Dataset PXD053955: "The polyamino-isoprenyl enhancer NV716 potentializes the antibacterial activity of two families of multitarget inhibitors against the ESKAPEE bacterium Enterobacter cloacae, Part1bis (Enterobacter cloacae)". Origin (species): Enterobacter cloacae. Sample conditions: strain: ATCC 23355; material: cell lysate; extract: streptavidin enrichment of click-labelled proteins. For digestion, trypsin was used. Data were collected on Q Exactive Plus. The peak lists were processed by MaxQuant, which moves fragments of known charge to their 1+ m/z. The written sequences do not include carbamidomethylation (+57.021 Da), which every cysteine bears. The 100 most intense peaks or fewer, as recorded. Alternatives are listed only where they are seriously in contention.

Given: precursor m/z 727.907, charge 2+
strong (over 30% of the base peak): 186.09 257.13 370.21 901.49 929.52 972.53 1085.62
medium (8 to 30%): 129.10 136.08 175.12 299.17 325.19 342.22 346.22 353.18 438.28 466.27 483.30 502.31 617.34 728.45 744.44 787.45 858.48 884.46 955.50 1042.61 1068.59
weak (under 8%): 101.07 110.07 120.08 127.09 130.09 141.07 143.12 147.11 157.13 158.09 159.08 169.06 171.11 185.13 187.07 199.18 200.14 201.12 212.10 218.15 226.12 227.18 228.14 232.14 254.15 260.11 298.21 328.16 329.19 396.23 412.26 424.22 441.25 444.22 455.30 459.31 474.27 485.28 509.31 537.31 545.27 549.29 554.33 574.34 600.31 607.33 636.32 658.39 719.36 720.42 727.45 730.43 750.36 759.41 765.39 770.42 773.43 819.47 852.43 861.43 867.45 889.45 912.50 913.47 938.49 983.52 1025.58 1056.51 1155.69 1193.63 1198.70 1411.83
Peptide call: ANALLANGLDGVK(+43.01)R (90%)
Monoisotopic mass: 1453.8001 Da
Bond coverage: 11 of 13
Species: Enterobacter cloacae
Measured neutral mass: 1453.799 Da
Order not fixed by the main ion series: A1-N2, G11-V12
Ion assignments: GL-CO internal at 143.12 | AL-CO internal at 157.13 | a2 at 158.09 | b2-NH3 at 169.06 | GL internal at 171.11 | y1 at 175.12 | AL internal at 185.13 | b2 at 186.09 | LL-CO internal at 199.18 | LL internal at 227.18 | b3 at 257.13 | ALL internal at 298.21 | NAL internal at 299.17 | a4 at 342.22 | y2 at 346.22 | b4-NH3 at 353.18 | b4 at 370.21 | NALL internal at 412.26 | a5 at 455.30 | b5-NH3 at 466.27 | b5 at 483.30 | y4-NH3 at 485.28 | y4 at 502.31 | b6-NH3 at 537.31 | b6 at 554.33 | y5-NH3 at 600.31 | y5 at 617.34 | y6 at 730.43 | y7-NH3 at 770.42 | y7 at 787.45 | y8-NH3 at 884.46 | y8 at 901.49 | y9-NH3 at 955.50 | y9 at 972.53 | y10-NH3 at 1068.59 | y10 at 1085.62 | y11 at 1198.70